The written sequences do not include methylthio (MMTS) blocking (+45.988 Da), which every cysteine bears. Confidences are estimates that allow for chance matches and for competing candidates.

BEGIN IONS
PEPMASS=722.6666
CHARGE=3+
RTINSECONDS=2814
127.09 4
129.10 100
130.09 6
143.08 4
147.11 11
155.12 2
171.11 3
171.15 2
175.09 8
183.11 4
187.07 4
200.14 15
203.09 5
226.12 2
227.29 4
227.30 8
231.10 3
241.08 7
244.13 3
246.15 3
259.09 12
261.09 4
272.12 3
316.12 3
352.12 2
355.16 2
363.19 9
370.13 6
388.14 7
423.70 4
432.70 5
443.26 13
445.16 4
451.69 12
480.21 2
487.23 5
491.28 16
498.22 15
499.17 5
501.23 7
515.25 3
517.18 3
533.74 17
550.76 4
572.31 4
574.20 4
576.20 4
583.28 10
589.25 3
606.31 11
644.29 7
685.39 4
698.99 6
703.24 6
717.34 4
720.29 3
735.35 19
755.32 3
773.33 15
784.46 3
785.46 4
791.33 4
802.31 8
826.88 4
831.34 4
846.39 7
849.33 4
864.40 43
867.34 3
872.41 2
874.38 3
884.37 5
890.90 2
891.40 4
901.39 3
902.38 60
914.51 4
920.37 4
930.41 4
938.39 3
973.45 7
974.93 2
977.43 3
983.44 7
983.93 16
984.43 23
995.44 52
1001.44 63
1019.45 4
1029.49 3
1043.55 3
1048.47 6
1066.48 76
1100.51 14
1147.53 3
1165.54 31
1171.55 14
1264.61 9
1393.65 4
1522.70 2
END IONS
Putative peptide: AKGEEEEEVVAMEEDKSEK [confident]
Modifications: none
Molecular formula: C88H144N22O39S
Theoretical neutral mass: 2164.9682 Da
Precursor mass error: +4.5 ppm
Explained intensity: 85%
Bonds covered: 16 of 18
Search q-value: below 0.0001
Source protein: Nucleolar protein 56 (At1g56110, A0A178WNA8)
Neutral mass: 2164.978 Da
Order not shown by the fragments: G3-E4, S17-E18
Explained peaks: y1-H2O at 129.10, y1-NH3 at 130.09, y1 at 147.11, internal VA at 171.11, internal AM-CO at 175.09, b2-NH3 at 183.11, internal GE at 187.07, b2 at 200.14, internal AM at 203.09, internal EE-CO at 231.10, internal EE-H2O at 241.08, internal DK at 244.13, y4²⁺ at 246.15, internal EE at 259.09, internal ME at 261.09, internal GEE at 316.12, y3 at 363.19, internal EEE-H2O at 370.13, internal EEE at 388.14, y7-H2O²⁺ at 423.70, y7²⁺ at 432.70, internal GEEE at 445.16, b8²⁺ at 451.69, y4 at 491.28, y8²⁺ at 498.22, b9²⁺ at 501.23, b5 at 515.25, internal EEEE at 517.18, y9²⁺ at 533.74, b10²⁺ at 550.76, y10²⁺ at 583.28, y5 at 606.31, b6 at 644.29, y18³⁺ at 698.99, y6-H2O at 717.34, y6 at 735.35, b7-H2O at 755.32, b7 at 773.33, y7-H2O at 846.39, y7 at 864.40, a8 at 874.38, b8-H2O at 884.37, y15²⁺ at 890.90, y15²⁺ isotope at 891.40, b8 at 902.38, a9 at 973.45, y17-H2O²⁺ at 974.93, y8-H2O at 977.43, b9-H2O at 983.44, y17²⁺ at 983.93, y17²⁺ isotope at 984.43, y8 at 995.44, b9 at 1001.44, y9-H2O at 1048.47, y9 at 1066.48, b10 at 1100.51, y10-H2O at 1147.53, y10 at 1165.54, b11 at 1171.55, y11 at 1264.61, y12 at 1393.65, y13 at 1522.70

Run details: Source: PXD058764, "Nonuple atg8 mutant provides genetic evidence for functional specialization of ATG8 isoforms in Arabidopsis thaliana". The analysed material came from Arabidopsis thaliana. Conditions of this sample: strain: Col-0; material: seedlings, 7-day-old; extract: streptavidin pull-down of biotinylated proteins, on-bead trypsin digest. The proteins were cleaved with trypsin. Recorded with HCD fragmentation (instrument: Orbitrap Exploris 480).